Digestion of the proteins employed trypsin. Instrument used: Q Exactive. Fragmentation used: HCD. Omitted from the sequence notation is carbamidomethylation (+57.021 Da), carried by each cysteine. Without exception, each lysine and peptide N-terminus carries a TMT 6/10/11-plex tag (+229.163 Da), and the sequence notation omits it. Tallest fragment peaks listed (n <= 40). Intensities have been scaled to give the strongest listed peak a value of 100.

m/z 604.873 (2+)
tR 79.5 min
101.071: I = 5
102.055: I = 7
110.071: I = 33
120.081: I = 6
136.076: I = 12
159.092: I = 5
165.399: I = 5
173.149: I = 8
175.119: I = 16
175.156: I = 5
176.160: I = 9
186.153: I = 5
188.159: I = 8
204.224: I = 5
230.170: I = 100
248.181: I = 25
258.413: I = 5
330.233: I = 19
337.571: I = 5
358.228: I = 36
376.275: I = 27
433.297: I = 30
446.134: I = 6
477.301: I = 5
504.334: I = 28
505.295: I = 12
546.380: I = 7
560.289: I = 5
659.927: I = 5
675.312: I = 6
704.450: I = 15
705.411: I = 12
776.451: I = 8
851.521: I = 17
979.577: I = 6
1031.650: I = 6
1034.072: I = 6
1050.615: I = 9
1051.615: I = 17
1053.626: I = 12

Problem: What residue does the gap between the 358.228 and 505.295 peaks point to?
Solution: The separation is 147.067, consistent with phenylalanine (F) at residue mass 147.068.

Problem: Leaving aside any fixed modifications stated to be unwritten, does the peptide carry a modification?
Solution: None to report.

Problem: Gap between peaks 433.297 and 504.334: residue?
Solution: Observed difference: 71.037. Matching residue: alanine (A). Residue mass: 71.037.

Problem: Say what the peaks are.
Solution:
376.275: y1
433.297: y2
504.334: y3
704.450: y5
851.521: y6
358.228: b1
505.295: b2
705.411: b4
776.451: b5
330.233: a1
477.301: a2
101.071: imm. Q
120.081: imm. F
230.170: tag ion

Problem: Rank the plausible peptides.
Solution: QFTVAGK
Certainty: 95%

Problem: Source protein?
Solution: Trafficking protein particle complex subunit 14 (Trappc14, Q3UTZ3), residues 229 to 235.

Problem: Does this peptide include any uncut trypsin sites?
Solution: Missed sites: 0.